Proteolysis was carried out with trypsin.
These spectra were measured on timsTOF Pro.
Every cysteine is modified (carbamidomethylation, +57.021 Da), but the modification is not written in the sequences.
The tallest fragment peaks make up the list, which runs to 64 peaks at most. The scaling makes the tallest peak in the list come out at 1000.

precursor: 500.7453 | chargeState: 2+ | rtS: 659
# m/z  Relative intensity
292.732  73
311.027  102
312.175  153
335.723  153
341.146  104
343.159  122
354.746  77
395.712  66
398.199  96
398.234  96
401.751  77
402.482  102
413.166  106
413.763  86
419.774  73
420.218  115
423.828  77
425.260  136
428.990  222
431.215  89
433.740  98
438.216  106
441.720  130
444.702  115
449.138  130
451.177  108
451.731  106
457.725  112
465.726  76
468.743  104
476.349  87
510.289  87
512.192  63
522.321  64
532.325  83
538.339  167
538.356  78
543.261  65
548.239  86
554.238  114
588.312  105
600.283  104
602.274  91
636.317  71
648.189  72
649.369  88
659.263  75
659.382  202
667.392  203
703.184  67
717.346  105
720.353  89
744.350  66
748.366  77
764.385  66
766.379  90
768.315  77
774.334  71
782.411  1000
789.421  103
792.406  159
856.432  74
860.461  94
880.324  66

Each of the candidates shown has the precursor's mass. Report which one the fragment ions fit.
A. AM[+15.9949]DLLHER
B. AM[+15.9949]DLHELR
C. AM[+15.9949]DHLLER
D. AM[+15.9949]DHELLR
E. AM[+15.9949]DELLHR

It is E, AM[+15.9949]DELLHR. b and y ions matched to peaks: 2 for A, 2 for B, 2 for C, 2 for D and 5 for E.

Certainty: near certain
What each peak is: 312.175: y2, 425.260: y3, 468.743: parent-CH4SO^2, 538.339: y4, 649.369: y5-H2O, 667.392: y5, 782.411: y6